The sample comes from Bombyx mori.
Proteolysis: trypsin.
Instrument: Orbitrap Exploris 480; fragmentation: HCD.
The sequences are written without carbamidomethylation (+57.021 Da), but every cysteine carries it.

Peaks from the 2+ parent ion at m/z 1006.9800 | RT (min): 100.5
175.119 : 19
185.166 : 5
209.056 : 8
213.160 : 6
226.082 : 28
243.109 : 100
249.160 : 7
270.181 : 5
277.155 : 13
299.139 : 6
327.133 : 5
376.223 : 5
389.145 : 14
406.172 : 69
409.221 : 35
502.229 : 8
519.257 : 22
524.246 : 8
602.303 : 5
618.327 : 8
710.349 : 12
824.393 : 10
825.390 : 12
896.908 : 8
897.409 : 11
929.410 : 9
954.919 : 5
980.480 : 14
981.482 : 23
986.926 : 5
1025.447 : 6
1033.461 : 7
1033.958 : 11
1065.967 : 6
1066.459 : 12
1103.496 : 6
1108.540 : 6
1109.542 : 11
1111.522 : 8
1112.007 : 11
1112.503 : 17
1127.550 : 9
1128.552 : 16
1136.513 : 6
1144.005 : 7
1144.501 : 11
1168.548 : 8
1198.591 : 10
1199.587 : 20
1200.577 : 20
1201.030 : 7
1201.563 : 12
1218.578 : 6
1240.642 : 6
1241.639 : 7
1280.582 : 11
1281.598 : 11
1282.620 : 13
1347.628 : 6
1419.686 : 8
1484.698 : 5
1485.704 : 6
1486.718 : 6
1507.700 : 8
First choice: SAFSLGGLGSGFANNEDELK, probability 0.60
Observed mass: 2011.945 Da
Peak labels:
b(7)-H2O 602.303
y(10) 1136.513
y(12) 1280.582
y(15) 1507.700